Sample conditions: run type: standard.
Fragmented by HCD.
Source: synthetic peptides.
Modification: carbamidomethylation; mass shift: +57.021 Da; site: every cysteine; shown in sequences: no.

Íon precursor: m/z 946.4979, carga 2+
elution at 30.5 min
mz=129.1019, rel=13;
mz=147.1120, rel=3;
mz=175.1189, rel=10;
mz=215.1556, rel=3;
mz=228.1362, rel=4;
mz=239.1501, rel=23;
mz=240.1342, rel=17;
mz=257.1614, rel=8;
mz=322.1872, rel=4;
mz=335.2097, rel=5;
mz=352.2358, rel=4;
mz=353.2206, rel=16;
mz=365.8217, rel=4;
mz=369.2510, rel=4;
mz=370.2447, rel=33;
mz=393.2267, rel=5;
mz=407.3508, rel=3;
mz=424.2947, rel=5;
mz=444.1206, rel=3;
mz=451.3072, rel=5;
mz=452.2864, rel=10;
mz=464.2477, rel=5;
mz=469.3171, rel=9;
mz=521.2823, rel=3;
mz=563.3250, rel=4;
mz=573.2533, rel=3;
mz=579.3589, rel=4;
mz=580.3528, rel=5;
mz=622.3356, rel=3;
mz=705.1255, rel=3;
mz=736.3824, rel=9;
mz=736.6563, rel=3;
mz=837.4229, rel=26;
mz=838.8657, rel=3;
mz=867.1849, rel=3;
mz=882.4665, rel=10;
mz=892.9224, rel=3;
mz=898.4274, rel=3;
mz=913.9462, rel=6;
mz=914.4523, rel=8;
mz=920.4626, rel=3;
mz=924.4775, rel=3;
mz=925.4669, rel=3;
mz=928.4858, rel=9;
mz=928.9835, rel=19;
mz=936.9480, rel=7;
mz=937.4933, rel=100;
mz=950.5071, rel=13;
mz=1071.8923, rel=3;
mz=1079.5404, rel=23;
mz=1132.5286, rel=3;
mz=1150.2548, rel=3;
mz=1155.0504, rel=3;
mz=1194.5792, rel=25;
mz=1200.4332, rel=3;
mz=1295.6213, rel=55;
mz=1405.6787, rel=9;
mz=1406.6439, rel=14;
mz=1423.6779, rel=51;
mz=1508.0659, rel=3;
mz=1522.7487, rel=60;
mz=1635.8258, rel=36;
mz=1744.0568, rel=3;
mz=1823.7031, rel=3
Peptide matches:
- QKIVQTDEITNTQAFR	firm
Share of listed intensity explained: 80% | Cleavages seen: 15 of 15 | Residues the ladder does not order: none
Fragment assignments: 175.12 y1 | 322.19 y2 | 393.23 y3 | 521.28 y4 | 622.34 y5 | 736.38 y6 | 837.42 y7 | 950.51 y8 | 1079.54 y9 | 1194.58 y10 | 1295.62 y11 | 1423.68 y12 | 1522.75 y13 | 1635.83 y14 | 882.47 y15(2+) | 257.16 b2 | 370.24 b3 | 469.32 b4 | 1405.68 y12-H2O | 1406.64 y12-NH3 | 239.15 b2-H2O | 240.13 b2-NH3 | 352.24 b3-H2O | 353.22 b3-NH3 | 451.31 b4-H2O | 452.29 b4-NH3 | 579.36 b5-H2O | 580.35 b5-NH3 | 924.48 b8-H2O | 925.47 b8-NH3 | 937.49 parent-H2O(2+) | 228.14 VQ internal